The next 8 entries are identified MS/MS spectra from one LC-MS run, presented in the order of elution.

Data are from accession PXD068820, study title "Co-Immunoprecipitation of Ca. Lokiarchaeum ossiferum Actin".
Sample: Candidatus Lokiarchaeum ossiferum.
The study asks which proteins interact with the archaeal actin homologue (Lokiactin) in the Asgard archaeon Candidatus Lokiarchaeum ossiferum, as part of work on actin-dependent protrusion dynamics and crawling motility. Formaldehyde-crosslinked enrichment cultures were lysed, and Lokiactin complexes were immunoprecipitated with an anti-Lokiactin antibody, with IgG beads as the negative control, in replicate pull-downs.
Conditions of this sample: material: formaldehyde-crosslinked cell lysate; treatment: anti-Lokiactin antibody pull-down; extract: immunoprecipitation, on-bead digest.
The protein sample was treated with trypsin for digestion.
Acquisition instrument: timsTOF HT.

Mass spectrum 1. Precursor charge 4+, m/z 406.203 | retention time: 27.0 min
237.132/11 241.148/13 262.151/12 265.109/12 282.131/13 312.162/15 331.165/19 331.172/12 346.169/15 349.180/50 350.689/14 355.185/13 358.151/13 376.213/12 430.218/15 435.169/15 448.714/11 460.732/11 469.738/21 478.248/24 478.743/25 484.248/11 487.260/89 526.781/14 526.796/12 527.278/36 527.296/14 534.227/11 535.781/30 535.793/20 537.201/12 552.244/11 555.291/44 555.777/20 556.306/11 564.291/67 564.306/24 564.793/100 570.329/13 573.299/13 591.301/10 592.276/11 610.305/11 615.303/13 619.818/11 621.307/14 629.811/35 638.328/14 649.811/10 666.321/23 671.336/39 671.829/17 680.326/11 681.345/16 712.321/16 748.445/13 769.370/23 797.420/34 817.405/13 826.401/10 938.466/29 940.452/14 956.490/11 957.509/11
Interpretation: VYTMGPPREELSSR
Conf.: 99%
Lower-ranked matches: -
Mods: none
Residues the ladder does not order: V1-Y2, P7-E9, E10-L11, S13-R14
Peak annotations: 262.15 y2 | 331.17 y3-18 | 346.17 b3-18 | 349.18 y3 | 430.22 y7-17^2+ | 478.25 y8-18^2+ | 478.74 y8-17^2+ | 487.26 y8^2+ | 526.78 y9-18^2+ | 527.28 y9-17^2+ | 534.23 b5-18 | 535.78 y9^2+ | 552.24 b5 | 555.29 y10-18^2+ | 555.78 y10-17^2+ | 564.29 y10^2+ | 573.30 y5-18 | 591.30 y5 | 621.31 y11-17^2+ | 629.81 y11^2+ | 671.34 y12-18^2+ | 671.83 b12-18^2+ | 680.33 y12^2+ | 956.49 y8-17

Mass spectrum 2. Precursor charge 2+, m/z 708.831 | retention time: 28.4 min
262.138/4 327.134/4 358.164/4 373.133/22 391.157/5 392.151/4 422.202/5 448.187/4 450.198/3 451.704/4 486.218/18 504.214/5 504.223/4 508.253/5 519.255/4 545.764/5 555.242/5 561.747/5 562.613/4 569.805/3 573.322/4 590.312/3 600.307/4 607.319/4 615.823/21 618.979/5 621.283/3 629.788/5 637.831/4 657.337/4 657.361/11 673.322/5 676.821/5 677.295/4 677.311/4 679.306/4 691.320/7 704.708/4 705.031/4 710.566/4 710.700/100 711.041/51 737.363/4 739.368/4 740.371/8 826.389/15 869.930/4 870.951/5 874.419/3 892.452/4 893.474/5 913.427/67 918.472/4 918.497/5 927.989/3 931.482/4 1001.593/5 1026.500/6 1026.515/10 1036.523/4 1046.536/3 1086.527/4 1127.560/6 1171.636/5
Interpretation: DSSTISSTNEFTK
Conf.: 90%
Lower-ranked matches: -
Mods: none
Organism: Candidatus Lokiarchaeum
Residues the ladder does not order: D1-S3, T8-K13
Peak annotations: 373.13 b4-18 | 486.22 b5-18 | 504.22 b5 | 621.28 y5-17 | 739.37 y6 | 826.39 y7 | 913.43 y8 | 1026.52 y9 | 1127.56 y10

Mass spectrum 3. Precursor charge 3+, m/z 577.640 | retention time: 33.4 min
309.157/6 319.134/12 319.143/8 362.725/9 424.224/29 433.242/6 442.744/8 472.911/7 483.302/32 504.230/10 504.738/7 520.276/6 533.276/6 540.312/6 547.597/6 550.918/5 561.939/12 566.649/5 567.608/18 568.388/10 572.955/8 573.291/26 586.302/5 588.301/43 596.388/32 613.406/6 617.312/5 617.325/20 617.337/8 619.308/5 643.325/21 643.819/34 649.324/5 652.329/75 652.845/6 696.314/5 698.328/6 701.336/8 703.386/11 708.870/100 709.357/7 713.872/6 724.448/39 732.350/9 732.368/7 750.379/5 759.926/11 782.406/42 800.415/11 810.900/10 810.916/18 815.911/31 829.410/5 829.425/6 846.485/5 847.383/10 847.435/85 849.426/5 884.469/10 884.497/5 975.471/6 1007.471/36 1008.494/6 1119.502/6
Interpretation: RLVNIQC(cam)PTC(cam)QTIK
Conf.: 90%
Lower-ranked matches: -
Mods: carbamidomethylation on C7 and carbamidomethylation on C10
Organism: Candidatus Lokiarchaeum
Residues the ladder does not order: R1-N4, C10-K14
Peak annotations: 362.73 b6^2+ | 424.22 y7^2+ | 442.74 b7^2+ | 483.30 b4 | 504.23 y8^2+ | 533.28 b9-17^2+ | 596.39 b5 | 649.32 y5 | 724.45 b6 | 732.37 y6-18 | 750.38 y6 | 829.43 y7-18 | 847.44 y7 | 884.47 b7 | 1007.47 y8

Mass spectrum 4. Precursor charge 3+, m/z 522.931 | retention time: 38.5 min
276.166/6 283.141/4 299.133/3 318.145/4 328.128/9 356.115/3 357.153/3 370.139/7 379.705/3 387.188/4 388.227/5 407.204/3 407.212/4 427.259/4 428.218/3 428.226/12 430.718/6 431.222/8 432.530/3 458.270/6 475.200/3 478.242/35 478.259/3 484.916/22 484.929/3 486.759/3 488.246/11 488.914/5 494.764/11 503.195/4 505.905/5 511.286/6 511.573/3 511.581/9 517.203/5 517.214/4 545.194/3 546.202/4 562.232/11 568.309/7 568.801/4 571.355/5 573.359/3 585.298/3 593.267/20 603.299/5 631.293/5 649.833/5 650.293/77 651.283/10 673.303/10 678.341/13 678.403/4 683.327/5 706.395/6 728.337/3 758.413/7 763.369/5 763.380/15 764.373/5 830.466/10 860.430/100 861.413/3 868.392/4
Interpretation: NPGYFKPIGDAMTR
Conf.: 99%
Lower-ranked matches: -
Mods: none
Organism: Candidatus Lokiarchaeum
Residues the ladder does not order: T13-R14
Peak annotations: 276.17 y2 | 318.15 PGY internal | 407.20 y3 | 430.72 y8^2+ | 478.24 y4 | 484.92 y13^3+ | 494.76 y9^2+ | 562.23 b5-17 | 568.31 y10^2+ | 593.27 y5 | 649.83 y11^2+ | 650.29 y6 | 678.34 y12^2+ | 763.38 y7 | 860.43 y8

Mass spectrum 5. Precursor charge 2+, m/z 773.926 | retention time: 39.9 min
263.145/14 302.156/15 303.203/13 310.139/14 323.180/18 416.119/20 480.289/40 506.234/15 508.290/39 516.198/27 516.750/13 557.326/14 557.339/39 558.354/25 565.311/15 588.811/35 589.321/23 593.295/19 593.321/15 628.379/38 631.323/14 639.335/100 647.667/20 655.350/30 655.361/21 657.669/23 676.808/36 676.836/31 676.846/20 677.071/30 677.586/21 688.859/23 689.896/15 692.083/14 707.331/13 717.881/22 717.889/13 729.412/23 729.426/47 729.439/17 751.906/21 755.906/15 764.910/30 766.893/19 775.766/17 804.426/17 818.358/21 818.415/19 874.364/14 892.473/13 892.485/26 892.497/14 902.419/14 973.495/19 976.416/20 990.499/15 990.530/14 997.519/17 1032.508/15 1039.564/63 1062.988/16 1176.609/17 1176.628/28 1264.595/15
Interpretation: LGVTHFYTAPTAIR
Conf.: 99%
Lower-ranked matches: -
Mods: none
Organism: Candidatus Lokiarchaeum
Residues the ladder does not order: L1-G2, P10-R14
Peak annotations: 480.29 a5 | 508.29 b5 | 557.34 y5 | 588.81 y10^2+ | 628.38 y6 | 639.34 y11^2+ | 655.36 b6 | 688.86 y12^2+ | 729.43 y7 | 764.91 parent-18^2+ | 818.42 b7 | 892.49 y8 | 990.50 b9 | 1039.56 y9 | 1176.61 y10

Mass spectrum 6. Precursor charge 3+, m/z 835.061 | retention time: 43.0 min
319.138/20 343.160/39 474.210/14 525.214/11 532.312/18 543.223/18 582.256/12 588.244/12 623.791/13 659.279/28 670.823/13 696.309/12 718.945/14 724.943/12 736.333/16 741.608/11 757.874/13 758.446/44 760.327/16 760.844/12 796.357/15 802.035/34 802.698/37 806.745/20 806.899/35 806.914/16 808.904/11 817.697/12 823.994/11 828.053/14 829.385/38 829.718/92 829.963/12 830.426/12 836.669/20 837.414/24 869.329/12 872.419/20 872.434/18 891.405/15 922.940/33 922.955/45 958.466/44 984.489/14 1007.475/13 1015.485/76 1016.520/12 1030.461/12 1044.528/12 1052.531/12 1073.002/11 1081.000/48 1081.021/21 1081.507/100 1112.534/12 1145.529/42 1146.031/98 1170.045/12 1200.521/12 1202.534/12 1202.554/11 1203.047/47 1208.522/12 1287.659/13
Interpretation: VNEMNATMGSKVEEFNNYVAQK
Conf.: 99%
Lower-ranked matches: -
Mods: none
Organism: Candidatus Lokiarchaeum
Residues the ladder does not order: G9-K11, V12-E13, F15-N16, N17-K22
Peak annotations: 343.16 b3 | 474.21 b4 | 582.26 b11^2+ | 588.24 b5 | 659.28 b6 | 670.82 y11^2+ | 696.31 b13^2+ | 760.33 b7 | 760.84 b14^2+ | 802.04 y21^3+ | 806.90 y14^2+ | 829.39 parent-17^3+ | 829.72 parent-17^3+ M+1 | 872.42 y15^2+ | 891.41 b16^2+ | 922.94 y16^2+ | 958.47 y17^2+ | 1015.49 y18^2+ | 1081.00 y19^2+ | 1081.51 y19^2+ M+1 | 1112.53 y9 | 1145.53 y20^2+ | 1146.03 y20^2+ M+1 | 1170.05 b21-18^2+ | 1202.55 y21^2+

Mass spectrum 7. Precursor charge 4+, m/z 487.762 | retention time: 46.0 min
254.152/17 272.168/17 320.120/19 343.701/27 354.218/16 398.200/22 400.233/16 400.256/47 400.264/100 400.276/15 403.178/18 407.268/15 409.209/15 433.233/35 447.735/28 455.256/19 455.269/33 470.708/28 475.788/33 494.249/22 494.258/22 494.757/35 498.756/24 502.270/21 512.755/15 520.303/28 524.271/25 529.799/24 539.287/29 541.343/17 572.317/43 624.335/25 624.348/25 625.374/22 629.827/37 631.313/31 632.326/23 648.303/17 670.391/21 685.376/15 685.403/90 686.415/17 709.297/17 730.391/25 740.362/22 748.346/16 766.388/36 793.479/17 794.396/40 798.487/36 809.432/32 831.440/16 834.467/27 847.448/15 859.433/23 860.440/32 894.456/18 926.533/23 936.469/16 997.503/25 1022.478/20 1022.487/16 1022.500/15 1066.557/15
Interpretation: YFRPTEVEQLLGDPRK
Conf.: 90%
Lower-ranked matches: -
Mods: none
Organism: Candidatus Lokiarchaeum
Residues the ladder does not order: Y1-E8, G12-D13, P14-K16
Peak annotations: 400.26 y3 | 572.32 y5 | 632.33 b10^2+ | 685.40 y6 | 798.49 y7 | 1022.50 b8

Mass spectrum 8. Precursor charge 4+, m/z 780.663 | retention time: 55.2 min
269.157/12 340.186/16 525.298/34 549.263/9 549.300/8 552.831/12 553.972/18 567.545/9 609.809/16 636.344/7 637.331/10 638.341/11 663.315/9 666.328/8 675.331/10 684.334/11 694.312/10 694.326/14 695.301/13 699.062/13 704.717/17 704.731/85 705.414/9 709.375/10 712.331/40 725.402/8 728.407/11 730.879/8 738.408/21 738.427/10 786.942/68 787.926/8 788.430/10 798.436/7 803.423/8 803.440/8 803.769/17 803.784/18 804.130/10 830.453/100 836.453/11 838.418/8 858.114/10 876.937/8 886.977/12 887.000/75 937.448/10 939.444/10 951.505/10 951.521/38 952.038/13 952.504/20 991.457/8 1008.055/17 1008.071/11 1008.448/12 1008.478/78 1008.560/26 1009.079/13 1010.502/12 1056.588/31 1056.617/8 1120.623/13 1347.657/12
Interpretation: YLGNTYPAGAPLEISPIEEPRIPVVHMR
Conf.: 90%
Lower-ranked matches: -
Mods: none
Organism: Candidatus Lokiarchaeum
Residues the ladder does not order: Y1-T5, P7-A8, P16-E19, P20-I22, P23-R28
Peak annotations: 340.19 PLE internal | 549.26 b5 | 552.83 y9^2+ | 553.97 y14^3+ | 684.33 a6 | 694.33 b6-18 | 695.30 b6-17 | 704.73 y18^3+ | 712.33 b6 | 728.41 y19^3+ | 738.41 y6 | 786.94 y13^2+ | 803.44 y22^3+ | 803.77 y22^3+ M+1 | 830.45 y14^2+ | 887.00 y15^2+ | 937.45 b9 | 951.52 y16^2+ | 991.46 b10-17 | 1008.06 y17^2+ | 1008.48 b10 | 1056.59 y18^2+ | 1120.62 y20^2+ | 1347.66 b13